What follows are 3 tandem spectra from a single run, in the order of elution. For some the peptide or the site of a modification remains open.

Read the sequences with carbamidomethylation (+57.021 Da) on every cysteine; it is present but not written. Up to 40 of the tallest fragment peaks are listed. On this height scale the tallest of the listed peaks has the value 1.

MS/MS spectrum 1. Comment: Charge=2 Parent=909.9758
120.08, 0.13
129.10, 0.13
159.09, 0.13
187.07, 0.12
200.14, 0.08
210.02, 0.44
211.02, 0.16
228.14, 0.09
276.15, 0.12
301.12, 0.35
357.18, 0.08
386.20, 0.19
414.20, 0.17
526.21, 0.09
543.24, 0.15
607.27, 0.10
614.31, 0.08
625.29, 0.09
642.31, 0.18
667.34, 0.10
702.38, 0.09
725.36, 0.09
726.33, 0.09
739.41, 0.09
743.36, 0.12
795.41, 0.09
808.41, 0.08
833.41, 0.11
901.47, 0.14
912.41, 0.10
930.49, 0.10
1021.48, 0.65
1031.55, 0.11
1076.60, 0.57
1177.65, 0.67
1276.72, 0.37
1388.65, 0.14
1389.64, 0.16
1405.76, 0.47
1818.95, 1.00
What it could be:
1. GENIEVTPALKEYVEK | very strong, 99%
Molecular formula: C81H131N19O28; Neutral mass: 1817.937 Da
Assignments: y2 at 276.15, y5 at 667.34, y9 at 1076.60, y10 at 1177.65, y11 at 1276.72, y12 at 1405.76, b2 at 187.07, b3 at 301.12, b4 at 414.20, b5 at 543.24, b6 at 642.31, b7 at 743.36, y1-H2O at 129.10, b5-NH3 at 526.21, b6-NH3 at 625.29, b7-H2O at 725.36, b7-NH3 at 726.33, a4 at 386.20, prec-NH3 2+ at 901.47, prec at 1818.95, internal ENI at 357.18, internal PALKEY at 702.38

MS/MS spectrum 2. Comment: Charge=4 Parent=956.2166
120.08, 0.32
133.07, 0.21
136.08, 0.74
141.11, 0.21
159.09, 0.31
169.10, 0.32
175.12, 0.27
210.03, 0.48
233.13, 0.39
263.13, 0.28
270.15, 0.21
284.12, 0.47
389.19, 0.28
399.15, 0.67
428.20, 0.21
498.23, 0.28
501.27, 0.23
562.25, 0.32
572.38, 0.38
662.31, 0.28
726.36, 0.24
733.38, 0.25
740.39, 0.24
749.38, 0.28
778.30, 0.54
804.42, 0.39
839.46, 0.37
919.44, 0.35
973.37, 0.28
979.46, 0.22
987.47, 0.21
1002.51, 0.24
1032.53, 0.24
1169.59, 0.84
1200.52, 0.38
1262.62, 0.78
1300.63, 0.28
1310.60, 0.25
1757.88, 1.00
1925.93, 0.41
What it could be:
1. GSITSIQAVYVPADDYTDPAPATTFAHLDATTNLER | weak, 60%
Neutral mass: 3820.837 Da
Assignments: y1 at 175.12, y6 at 733.38, y7 at 804.42, y8 at 919.44, y9 at 1032.53, y10 at 1169.59, y16 at 1757.88, b8-H2O at 740.39, b9-H2O at 839.46, b10-H2O at 1002.51, internal PAD at 284.12, F immonium at 120.08, Y immonium at 136.08

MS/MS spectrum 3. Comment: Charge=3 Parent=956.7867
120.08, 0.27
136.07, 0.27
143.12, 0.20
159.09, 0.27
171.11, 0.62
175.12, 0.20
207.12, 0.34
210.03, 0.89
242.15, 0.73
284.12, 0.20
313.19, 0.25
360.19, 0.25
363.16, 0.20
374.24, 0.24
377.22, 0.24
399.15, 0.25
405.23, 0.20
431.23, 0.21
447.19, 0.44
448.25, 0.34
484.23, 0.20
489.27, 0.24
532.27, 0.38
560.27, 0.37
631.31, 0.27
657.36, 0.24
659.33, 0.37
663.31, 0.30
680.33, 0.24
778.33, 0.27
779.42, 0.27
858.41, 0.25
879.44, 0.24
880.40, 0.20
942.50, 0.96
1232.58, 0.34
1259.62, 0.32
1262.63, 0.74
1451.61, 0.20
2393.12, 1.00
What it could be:
1. GLAYAPYADLVWCETSEPNLEDAKR | strong, 90%
Molecular formula: C127H190N32O42S; Neutral mass: 2867.338 Da
Assignments: y1 at 175.12, y3 at 374.24, y4 at 489.27, y8 at 942.50, y11 at 1259.62, y20 at 2393.12, y21 2+ at 1232.58, b2 at 171.11, b3 at 242.15, a2 at 143.12, internal PYAD at 447.19, Y immonium at 136.07, W immonium at 159.09

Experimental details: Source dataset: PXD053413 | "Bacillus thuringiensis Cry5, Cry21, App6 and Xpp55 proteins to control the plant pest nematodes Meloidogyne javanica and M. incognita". The sample under study is from Bacillus thuringiensis. The study tested the toxicity of Bacillus thuringiensis crystal proteins (Cry5, Cry21, App6, Xpp55) against the root-knot nematodes Meloidogyne javanica and M. incognita, in vitro and in planta with wild Bt strains. A single proteomic run was acquired, probably to identify the crystal proteins of a Bt strain. For digestion, trypsin was used. Run on TripleTOF 6600.